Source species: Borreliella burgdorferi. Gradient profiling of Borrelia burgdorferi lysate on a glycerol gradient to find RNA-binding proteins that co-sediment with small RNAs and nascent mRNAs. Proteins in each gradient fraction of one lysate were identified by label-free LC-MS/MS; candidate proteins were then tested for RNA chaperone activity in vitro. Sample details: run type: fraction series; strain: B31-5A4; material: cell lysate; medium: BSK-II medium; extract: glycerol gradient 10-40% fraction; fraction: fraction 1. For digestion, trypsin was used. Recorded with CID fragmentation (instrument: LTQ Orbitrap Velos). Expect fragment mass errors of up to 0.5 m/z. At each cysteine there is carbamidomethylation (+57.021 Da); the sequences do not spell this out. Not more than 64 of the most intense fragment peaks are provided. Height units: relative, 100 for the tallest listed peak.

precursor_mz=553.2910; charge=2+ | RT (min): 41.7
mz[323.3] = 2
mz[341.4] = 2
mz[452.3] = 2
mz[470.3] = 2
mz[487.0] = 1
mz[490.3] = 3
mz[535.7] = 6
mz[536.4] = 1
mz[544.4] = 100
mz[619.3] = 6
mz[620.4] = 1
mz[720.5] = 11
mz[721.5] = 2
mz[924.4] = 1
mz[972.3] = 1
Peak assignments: y4 at 490.3; y5 at 619.3; y6 at 720.5; b5-NH3 at 470.3; precursor-H2O 2+ at 544.4; y5 isotope at 620.4; y6 isotope at 721.5
Top candidate: QGSITEETLK (0.90)
Monoisotopic mass: 1104.5663 Da; Intensity explained: 88%; Backbone bonds with an ion: 3 of 9; Residues the ladder does not order: Q1-I4, E7-K10